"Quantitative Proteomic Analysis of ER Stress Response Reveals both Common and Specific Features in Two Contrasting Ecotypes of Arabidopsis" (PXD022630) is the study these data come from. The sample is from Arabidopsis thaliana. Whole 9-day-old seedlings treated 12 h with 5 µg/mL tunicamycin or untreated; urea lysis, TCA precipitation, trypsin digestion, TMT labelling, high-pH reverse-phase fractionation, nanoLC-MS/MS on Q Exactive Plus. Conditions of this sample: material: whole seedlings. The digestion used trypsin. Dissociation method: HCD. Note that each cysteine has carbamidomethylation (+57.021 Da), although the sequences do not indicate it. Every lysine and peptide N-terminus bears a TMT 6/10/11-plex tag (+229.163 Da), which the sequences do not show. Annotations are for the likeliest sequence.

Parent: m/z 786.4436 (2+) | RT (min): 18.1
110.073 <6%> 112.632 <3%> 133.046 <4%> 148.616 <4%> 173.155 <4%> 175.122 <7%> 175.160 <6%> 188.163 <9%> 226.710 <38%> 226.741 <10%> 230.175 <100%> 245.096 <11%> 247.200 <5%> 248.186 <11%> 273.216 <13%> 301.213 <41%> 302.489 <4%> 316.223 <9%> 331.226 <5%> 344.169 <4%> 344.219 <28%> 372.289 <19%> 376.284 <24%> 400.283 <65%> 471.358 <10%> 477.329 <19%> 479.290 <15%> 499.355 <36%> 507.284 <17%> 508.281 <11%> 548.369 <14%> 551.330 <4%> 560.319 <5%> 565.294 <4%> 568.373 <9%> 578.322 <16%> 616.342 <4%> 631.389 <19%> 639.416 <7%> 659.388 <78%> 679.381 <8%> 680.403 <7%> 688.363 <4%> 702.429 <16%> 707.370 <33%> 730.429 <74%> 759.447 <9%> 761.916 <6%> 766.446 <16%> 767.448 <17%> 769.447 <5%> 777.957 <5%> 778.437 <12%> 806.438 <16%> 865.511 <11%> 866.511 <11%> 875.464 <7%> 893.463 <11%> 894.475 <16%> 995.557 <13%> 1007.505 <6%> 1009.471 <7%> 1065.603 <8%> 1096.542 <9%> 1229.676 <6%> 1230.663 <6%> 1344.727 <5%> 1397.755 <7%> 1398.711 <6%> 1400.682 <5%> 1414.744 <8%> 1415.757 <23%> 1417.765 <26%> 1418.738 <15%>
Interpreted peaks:
376.28 → y1
477.33 → y2
548.37 → y3
766.45 → y5
865.51 → y6
1065.60 → y8
344.22 → b1
507.28 → b2
578.32 → b3
707.37 → b4
806.44 → b5
893.46 → b6
560.32 → b3-H2O
875.46 → b6-H2O
1007.51 → b7-NH3
316.22 → a1
479.29 → a2
679.38 → a4
778.44 → a5
230.18 → tag ion
508.28 → b2 isotope
866.51 → y6 isotope
Proposed peptides:
1) NYAEVSMATK	0.99
PTMs: only the fixed ones